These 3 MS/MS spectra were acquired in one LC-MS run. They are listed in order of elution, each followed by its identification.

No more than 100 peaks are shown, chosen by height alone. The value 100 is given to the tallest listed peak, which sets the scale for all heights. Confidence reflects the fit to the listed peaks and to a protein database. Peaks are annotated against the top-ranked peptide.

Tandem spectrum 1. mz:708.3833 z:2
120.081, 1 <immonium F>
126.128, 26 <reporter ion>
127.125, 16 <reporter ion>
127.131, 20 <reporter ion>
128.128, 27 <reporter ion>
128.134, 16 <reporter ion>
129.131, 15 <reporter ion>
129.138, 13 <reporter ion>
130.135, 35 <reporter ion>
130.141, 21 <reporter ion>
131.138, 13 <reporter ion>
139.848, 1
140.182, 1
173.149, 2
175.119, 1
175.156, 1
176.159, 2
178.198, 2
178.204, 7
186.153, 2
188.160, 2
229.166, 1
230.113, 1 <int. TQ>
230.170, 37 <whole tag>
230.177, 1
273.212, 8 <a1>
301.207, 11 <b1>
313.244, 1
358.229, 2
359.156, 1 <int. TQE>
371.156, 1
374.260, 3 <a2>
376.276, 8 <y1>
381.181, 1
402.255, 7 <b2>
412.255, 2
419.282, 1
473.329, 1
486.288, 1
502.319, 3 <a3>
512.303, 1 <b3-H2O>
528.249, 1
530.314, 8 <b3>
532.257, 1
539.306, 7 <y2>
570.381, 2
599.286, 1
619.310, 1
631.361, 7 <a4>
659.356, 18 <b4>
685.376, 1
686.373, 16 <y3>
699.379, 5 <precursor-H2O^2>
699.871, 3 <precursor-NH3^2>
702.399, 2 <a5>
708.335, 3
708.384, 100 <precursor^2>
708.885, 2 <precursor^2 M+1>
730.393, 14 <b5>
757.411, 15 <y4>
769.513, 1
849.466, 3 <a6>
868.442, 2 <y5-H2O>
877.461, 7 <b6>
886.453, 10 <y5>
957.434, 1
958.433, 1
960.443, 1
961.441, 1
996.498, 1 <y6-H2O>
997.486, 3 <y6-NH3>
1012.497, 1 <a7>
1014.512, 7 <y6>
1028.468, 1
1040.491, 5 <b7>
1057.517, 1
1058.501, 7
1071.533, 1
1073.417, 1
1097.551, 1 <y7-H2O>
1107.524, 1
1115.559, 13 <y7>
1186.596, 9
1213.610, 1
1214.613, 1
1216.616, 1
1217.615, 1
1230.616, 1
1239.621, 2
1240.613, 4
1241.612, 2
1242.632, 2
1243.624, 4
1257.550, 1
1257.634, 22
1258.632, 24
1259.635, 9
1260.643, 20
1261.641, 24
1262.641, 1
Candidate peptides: {"(+229.16)-ATQEAFM(+31.99)K(+229.16)": "good"}
Molecular formula: C56[13C]8H104N12[15N]2O19S | Calculated monoisotopic mass: 1414.7532 Da | Error: -0.8 ppm | Bonds covered: 7 of 7 | Source protein: Fructose-bisphosphate aldolase B (Aldob, Q91Y97) | Order taken from the database: none

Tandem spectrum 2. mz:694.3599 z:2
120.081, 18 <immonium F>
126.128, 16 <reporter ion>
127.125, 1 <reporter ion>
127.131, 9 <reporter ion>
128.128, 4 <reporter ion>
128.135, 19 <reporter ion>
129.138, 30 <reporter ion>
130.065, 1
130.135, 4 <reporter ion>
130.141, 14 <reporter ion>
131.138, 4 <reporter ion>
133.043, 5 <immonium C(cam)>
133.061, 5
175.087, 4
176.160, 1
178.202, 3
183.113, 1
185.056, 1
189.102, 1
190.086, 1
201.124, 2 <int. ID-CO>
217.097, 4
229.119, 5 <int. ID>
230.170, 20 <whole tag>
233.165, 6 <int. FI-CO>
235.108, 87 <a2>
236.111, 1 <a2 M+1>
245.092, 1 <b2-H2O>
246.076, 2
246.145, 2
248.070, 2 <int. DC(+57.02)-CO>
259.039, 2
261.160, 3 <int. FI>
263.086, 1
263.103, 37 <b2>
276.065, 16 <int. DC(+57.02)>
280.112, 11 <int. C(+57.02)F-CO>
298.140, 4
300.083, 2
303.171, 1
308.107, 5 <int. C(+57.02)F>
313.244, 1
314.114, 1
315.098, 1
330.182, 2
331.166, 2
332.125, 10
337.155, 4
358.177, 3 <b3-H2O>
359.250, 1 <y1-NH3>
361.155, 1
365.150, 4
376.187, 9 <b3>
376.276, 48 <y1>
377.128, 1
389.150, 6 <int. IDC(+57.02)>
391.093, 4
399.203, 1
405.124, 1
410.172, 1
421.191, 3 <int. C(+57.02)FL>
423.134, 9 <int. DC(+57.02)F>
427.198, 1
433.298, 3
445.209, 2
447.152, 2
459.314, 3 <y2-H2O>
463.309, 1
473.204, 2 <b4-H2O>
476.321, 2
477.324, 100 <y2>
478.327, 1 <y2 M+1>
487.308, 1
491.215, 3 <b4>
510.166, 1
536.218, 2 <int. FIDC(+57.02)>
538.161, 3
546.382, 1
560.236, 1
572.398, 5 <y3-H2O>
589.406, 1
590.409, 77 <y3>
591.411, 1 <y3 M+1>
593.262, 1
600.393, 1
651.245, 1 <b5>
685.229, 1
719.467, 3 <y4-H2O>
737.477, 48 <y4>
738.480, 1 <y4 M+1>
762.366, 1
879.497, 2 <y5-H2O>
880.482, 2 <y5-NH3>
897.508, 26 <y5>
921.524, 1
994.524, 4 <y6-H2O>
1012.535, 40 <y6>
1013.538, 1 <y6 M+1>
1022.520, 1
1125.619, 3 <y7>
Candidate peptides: {"DFIDC(+57.02)FLTK(+229.16)": "firm"}
Molecular formula: C61[13C]4H99N12[15N]O18S | Calculated monoisotopic mass: 1386.7056 Da | Error: -0.3 ppm | Bonds covered: 7 of 8 | Source protein: Cytochrome P450 2F2 (Cyp2f2, P33267) | Order taken from the database: D1-F2

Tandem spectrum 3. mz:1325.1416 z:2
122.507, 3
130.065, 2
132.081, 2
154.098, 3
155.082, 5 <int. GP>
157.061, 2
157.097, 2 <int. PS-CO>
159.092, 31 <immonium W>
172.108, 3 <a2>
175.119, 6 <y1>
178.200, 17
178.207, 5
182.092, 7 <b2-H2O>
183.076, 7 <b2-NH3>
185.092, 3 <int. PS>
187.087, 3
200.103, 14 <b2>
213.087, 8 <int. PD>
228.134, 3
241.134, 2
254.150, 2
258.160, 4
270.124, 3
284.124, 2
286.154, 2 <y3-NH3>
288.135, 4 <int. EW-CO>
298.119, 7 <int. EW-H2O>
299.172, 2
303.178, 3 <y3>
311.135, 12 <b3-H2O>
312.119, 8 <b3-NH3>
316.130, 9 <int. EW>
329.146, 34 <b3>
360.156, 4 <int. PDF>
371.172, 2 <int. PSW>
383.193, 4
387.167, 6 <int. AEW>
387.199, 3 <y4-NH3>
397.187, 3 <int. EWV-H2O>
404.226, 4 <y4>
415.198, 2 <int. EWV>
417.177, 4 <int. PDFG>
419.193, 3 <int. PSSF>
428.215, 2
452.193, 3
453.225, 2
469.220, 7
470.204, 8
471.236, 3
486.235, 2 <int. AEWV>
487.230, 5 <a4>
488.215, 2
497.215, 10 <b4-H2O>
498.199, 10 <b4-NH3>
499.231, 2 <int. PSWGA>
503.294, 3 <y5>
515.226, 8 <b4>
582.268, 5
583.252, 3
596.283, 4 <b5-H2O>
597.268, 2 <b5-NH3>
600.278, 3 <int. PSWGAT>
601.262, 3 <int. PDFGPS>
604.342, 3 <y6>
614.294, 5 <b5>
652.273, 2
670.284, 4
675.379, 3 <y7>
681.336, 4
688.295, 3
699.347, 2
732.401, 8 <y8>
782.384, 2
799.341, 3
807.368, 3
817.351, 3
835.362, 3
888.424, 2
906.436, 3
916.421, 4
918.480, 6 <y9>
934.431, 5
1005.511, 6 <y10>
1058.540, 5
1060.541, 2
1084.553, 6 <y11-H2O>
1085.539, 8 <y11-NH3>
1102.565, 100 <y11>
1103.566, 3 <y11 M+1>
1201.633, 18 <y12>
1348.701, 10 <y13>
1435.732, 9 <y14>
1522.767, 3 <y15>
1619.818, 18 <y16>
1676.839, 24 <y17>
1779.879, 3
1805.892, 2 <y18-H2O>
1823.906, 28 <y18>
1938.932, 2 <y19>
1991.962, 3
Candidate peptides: {"QAEWVPDFGPSSFVPSWGATVTGAR": "firm"}
Molecular formula: C122H173N31O36 | Calculated monoisotopic mass: 2648.2660 Da | Error: +1.0 ppm | Bonds covered: 22 of 24 | Source protein: Formimidoyltransferase-cyclodeaminase (Ftcd, Q91XD4) | Order taken from the database: Q1-A2, G23-A24

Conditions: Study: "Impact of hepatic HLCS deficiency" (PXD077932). Species of origin: Mus musculus. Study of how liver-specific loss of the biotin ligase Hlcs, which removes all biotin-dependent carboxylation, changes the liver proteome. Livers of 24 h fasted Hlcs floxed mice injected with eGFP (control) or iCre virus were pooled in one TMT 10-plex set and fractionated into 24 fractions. Conditions of this sample: run type: fraction series; material: liver; genotype: Hlcs floxed; time: 24 h fasted; tmt mix: eGFP-injected control and iCre-injected Hlcs liver knockout; fraction: 3. Proteins were subjected to digestion with trypsin. Acquired on Orbitrap Fusion Lumos with HCD.